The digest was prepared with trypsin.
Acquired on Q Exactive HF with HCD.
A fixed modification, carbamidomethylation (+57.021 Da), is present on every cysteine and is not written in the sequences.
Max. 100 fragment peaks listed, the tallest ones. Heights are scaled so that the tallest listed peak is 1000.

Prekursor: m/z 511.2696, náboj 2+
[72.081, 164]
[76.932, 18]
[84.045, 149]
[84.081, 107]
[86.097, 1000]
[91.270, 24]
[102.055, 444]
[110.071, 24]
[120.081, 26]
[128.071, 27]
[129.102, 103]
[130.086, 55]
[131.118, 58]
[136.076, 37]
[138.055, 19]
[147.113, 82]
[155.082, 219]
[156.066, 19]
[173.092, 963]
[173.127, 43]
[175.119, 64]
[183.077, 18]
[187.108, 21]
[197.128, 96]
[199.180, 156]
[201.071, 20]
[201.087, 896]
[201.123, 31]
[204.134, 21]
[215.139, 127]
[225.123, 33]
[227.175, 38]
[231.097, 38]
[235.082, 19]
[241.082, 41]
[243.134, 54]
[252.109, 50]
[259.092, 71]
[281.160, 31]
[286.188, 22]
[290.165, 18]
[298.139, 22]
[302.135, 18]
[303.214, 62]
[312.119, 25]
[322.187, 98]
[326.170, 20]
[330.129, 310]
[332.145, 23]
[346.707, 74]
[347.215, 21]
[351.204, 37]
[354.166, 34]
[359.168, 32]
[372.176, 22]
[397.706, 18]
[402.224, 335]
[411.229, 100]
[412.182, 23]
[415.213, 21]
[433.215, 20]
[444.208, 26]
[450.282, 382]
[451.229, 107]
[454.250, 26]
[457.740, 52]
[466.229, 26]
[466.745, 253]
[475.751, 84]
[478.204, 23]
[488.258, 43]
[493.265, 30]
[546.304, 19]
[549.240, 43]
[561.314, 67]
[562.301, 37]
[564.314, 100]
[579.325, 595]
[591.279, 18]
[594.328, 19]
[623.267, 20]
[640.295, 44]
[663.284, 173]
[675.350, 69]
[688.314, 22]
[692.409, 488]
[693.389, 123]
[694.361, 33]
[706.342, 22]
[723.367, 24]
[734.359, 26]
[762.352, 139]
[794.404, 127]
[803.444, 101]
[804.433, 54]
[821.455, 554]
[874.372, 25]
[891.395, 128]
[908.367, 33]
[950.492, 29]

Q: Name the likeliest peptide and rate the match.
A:
- AEEIEFRK: 99%

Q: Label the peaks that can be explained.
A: Imm-E-H2O (84.045) | Imm-K-NH3 (84.081) | Imm-L/I (86.097) | Imm-E (102.055) | Imm-F (120.081) | y1-H2O (129.102) | y1-NH3 (130.086) | y1 (147.113) | a2 (173.092) | b2-H2O (183.077) | b2 (201.087) | internal EI-CO (215.139) | internal EI-H2O (225.123) | internal EE-CO (231.097) | internal EE-H2O (241.082) | internal EI (243.134) | internal EE (259.092) | y4-H2O++ (281.160) | y2-NH3 (286.188) | y4++ (290.165) | a3 (302.135) | y2 (303.214) | b3-H2O (312.119) | b3 (330.129) | y5++ (346.707) | internal EEI-H2O (354.166) | internal EEI (372.176) | y6-H2O++ (402.224) | y6++ (411.229) | y3 (450.282) | y7-H2O++ (466.745) | y7++ (475.751) | internal IEFR (546.304) | y4-H2O (561.314) | y4-NH3 (562.301) | y4 (579.325) | y5 (692.409) | y6-H2O (803.444) | y6-NH3 (804.433) | y6 (821.455) | y7 (950.492)
Likely interfering peptide: IIAEKDFGK [z=2] - y2 (204.134) | b2 (227.175) | y3 (351.204) | y4 (466.229) | y5 (594.328) | y6 (723.367) | y7 (794.404)